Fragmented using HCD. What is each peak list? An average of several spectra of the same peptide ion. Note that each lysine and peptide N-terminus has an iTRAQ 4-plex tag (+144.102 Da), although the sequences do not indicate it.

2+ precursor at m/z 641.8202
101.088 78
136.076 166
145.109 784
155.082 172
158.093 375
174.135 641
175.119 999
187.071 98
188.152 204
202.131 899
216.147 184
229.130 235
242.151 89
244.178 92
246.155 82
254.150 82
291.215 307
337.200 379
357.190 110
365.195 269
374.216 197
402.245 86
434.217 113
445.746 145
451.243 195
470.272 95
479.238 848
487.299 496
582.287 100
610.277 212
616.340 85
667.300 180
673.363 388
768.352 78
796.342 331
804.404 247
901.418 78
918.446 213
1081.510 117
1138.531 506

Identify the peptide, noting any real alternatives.
GYNMGELGAAR, near certain, 99%

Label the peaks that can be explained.
175.12 = y1 | 202.13 = b1 | 479.24 = b3 | 145.11 = cleaved tag | 174.14 = a1 | 487.30 = y5 | 673.36 = y7 | 337.20 = a2 | 158.09 = y1-NH3 | 796.34 = b6 | 365.20 = b2 | 804.40 = y8 | 229.13 = y2-NH3 | 918.45 = y9 | 610.28 = b4 | 374.22 = y4 | 451.24 = a3 | 667.30 = b5 | 136.08 = Y immonium | 1081.51 = y10 | 357.19 = y4-NH3 | 582.29 = a4 | 187.07 = int(GE) | 470.27 = y5-NH3 | 242.15 = int(LGA) | 616.34 = y6 | 246.16 = y2 | 768.35 = a6 | 901.42 = y9-NH3

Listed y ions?
y1, y2, y4, y5, y6, y7, y8, y9 and y10.

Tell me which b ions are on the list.
b1, b2, b3, b4, b5 and b6.

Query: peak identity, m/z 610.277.
Peak m/z 610.277 -> b4: the first 4 residues (GYNM), charge 1+.

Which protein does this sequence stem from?
Protein TOC75-3, chloroplastic (TOC75-3, Q9STE8), residues 725 to 735.